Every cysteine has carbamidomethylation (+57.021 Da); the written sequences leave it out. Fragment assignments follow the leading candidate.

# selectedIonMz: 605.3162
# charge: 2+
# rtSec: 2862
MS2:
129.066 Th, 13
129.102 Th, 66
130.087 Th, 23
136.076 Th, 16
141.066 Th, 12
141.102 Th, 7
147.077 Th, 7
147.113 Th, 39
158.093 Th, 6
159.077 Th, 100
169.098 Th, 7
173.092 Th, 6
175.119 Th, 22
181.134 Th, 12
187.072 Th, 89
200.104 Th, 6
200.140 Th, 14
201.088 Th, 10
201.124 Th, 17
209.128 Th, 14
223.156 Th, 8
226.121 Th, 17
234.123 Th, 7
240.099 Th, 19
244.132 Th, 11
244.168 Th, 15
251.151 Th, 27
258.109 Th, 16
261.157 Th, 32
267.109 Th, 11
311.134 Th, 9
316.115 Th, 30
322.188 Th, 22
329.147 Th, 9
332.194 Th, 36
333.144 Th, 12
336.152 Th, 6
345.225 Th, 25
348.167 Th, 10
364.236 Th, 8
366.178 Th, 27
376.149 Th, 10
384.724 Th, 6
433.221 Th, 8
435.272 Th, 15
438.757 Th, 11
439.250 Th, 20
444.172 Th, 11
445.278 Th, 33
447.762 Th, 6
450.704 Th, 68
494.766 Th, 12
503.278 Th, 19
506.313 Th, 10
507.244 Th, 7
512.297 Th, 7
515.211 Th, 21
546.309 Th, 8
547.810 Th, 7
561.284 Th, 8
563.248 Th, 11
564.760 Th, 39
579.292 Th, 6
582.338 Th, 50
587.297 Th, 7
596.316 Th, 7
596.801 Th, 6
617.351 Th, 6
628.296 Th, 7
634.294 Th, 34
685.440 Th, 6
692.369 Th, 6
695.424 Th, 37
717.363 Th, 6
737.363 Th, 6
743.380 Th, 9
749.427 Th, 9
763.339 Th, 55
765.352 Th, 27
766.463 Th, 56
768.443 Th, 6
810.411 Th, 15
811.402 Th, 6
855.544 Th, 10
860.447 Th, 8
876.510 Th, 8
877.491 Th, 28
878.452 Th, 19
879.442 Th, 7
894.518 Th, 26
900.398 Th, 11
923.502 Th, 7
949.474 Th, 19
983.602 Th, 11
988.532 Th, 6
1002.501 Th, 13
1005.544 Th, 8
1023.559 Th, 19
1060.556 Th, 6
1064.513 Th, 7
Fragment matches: 147.113 = y1+ | 261.157 = y2+ | 332.194 = y3+ | 445.278 = y4+ | 582.338 = y5+ | 695.424 = y6+ | 766.463 = y7+ | 894.518 = y8+ | 447.762 = y8++ | 1023.559 = y9+ | 187.072 = b2+ | 316.115 = b3+ | 444.172 = b4+ | 515.211 = b5+ | 628.296 = b6+ | 765.352 = b7+ | 949.474 = b9+ | 129.102 = y1-H2O+ | 130.087 = y1-NH3+ | 244.132 = y2-NH3+ | 749.427 = y7-NH3+ | 877.491 = y8-NH3+ | 439.250 = y8-NH3++ | 1005.544 = y9-H2O+ | 503.278 = y9-H2O++ | 159.077 = a2+ | 737.363 = a7+ | 596.316 = prec-H2O++ | 596.801 = prec-NH3++ | 173.092 = AE-CO internal | 200.104 = QA internal | 201.088 = AE internal | 223.156 = LH-CO internal | 240.099 = EQ-H2O internal | 251.151 = LH internal | 258.109 = EQ internal | 322.188 = ALH internal | 364.236 = LHL internal | 435.272 = ALHL internal
Interpretation: DAEQALHLANK [near certain]
Elemental formula: C51H84N16O18
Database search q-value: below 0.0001
Neutral mass: 1208.618 Da
Probably mixed in: VNDPAEQHIYTVNSAR, 3+, precursor 605.30. Ions: 175.119 = y1+ | 329.147 = b3+ | 810.411 = y7+ | 923.502 = y8+ | 1060.556 = y9+

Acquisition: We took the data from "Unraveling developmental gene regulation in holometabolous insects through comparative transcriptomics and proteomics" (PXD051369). Source species: Bombyx mori. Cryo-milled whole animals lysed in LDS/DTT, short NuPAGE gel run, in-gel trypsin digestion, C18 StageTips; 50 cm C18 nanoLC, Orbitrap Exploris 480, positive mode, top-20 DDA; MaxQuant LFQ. The sample: material: whole animal; time: pupa, day 3 post-pupation; stage: pupa. The protease here was trypsin. Fragmentation by HCD; spectra measured on Orbitrap Exploris 480.